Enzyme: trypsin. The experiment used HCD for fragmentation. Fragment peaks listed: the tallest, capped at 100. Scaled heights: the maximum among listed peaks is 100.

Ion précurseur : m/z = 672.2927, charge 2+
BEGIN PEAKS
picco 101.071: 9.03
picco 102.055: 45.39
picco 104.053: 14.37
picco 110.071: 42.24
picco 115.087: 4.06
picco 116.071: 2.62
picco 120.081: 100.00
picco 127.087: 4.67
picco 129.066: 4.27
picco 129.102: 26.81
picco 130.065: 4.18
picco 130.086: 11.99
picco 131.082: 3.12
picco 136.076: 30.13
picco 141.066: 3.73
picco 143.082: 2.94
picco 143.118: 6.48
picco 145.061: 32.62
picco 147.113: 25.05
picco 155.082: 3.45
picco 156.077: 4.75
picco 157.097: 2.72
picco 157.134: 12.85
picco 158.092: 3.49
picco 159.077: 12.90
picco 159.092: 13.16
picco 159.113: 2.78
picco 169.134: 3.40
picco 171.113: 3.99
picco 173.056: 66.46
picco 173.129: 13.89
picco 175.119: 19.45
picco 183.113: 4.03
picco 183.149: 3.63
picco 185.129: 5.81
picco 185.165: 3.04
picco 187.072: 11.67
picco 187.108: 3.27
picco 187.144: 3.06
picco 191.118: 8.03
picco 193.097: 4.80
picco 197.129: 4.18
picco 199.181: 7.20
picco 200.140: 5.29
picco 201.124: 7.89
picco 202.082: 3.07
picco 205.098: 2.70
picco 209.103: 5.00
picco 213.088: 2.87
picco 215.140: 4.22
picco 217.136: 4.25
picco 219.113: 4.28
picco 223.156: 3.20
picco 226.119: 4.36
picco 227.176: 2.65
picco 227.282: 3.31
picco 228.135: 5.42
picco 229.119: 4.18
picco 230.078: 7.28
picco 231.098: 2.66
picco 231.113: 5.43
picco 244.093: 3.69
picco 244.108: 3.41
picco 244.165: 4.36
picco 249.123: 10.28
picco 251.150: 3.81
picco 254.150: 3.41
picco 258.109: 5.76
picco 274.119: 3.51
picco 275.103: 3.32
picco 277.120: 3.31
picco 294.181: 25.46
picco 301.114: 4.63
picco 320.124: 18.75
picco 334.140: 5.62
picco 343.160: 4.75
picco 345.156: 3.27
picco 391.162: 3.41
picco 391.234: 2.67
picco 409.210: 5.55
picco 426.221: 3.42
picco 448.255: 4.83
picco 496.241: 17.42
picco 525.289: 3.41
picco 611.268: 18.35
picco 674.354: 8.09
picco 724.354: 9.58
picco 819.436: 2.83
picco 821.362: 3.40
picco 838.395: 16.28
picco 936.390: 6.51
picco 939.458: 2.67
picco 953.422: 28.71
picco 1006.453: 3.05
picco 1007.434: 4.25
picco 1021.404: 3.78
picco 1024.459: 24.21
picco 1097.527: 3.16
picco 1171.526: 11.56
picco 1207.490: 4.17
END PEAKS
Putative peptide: [Carbamyl]-EFADNLDSDFK (confidence 0.90)
Modifications: carbamylation on the N-terminus
Molecular formula: C58H82N14O23
Theoretical neutral mass: 1342.5677 Da
Mass error: +2.3 ppm
Explained intensity: 61%
Bonds covered: 10 of 10
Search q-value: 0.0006
Order not fixed by the main ion series: none
Matched peaks: immonium E 102.055 | immonium F 120.081 | y1-H2O 129.102 | y1-NH3 130.086 | a1 145.061 | y1 147.113 | int(AD-CO) 159.077 | b1 173.056 | int(AD) 187.072 | int(FA-CO) 191.118 | int(NL-CO) 200.140 | int(LD-CO) 201.124 | int(DN-CO) 202.082 | int(FA) 219.113 | int(NL) 228.135 | int(LD) 229.119 | int(DN) 230.078 | y2 294.181 | int(ADN) 301.114 | b2 320.124 | int(FAD) 334.140 | int(DNL) 343.160 | b3 391.162 | y3 409.210 | y4 496.241 | y5 611.268 | y6 724.354 | y7-NH3 821.362 | y7 838.395 | y8-NH3 936.390 | y8 953.422 | y9-H2O 1006.453 | y9-NH3 1007.434 | y9 1024.459 | y10 1171.526